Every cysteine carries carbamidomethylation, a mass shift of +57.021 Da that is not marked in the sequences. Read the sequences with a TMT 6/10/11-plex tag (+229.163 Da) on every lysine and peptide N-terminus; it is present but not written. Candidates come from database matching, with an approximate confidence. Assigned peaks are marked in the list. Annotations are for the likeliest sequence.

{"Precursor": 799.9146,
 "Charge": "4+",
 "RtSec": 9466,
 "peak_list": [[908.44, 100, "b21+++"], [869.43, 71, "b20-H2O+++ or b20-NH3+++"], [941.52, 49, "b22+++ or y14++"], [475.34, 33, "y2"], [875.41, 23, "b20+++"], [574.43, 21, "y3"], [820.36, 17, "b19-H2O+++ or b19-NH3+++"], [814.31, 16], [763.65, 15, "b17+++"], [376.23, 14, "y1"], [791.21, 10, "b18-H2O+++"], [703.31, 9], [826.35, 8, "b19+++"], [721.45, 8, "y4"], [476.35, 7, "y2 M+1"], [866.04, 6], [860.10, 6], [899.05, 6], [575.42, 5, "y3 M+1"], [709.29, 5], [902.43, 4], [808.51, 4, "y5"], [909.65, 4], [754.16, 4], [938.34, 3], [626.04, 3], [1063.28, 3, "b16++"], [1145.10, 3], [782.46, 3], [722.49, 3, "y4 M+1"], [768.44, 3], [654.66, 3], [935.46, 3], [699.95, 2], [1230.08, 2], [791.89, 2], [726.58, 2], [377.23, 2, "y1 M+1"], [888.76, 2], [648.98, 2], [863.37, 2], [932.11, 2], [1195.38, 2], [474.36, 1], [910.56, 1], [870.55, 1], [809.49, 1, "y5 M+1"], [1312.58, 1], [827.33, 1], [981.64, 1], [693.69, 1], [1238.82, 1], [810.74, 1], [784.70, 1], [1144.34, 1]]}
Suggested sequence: EIQAMSQCHHPNIVSYYTSFVVK (confidence 0.99)
Chemical formula: C138[13C]8H224N34[15N]2O40S2
Share of listed intensity explained: 78%
Bonds covered: 7 of 22
Organism: Homo sapiens
Order not fixed by the main ion series: E1-Y16

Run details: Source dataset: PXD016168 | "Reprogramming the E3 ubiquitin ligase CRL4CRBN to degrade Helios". The sample was sourced from Homo sapiens. Urea lysis, reduction/alkylation, methanol/chloroform precipitation, LysC/trypsin digestion, TMT 11-plex labelling, high-pH reversed-phase fractionation into 24 pooled fractions; nanoLC 190 min gradient on Orbitrap Fusion Lumos. Sample details: run type: fraction series; strain: Jurkat; material: cells; health: T-cell acute lymphoblastic leukemia cell line; time: 4 hours; tmt channels: vehicle (DMSO) x3, ALV1 1 µM, ALV2 1 µM; fraction: 1. Protein cleavage by trypsin. Instrument used: Orbitrap Fusion Lumos. Fragmentation used: CID. Expect fragment mass errors of up to 0.5 m/z.